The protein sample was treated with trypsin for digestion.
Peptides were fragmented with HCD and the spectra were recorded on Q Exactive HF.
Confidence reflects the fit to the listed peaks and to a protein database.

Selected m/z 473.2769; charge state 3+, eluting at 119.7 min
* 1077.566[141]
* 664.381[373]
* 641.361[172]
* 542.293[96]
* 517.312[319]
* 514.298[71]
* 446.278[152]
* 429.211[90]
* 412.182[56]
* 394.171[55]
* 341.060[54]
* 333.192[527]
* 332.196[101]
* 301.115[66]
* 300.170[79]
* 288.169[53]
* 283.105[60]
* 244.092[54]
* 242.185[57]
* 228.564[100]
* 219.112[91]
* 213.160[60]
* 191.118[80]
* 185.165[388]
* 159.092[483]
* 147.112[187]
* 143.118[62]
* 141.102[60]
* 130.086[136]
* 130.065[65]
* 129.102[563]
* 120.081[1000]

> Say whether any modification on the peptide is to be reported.
No, there is none to report.

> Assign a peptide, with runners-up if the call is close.
- VIKNEGIFALWK (0.99)

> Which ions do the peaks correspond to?
147.112: y1
333.192: y2
446.278: y3
517.312: y4
664.381: y5
1077.566: y9
213.160: b2
641.361: b6
129.102: y1-H2O
130.086: y1-NH3
185.165: a2
191.118: FA-CO internal
219.112: FA internal
242.185: IK internal
244.092: NE internal
283.105: NEG-H2O internal
300.170: LW internal
301.115: NEG internal
332.196: IFA internal
429.211: KNEG internal
120.081: immonium F
159.092: immonium W

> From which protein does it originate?
Mitochondrial 2-oxoglutarate/malate carrier protein (misc-1, P90992), residues 255 to 266.

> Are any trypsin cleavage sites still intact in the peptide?
It contains 1, located after K3.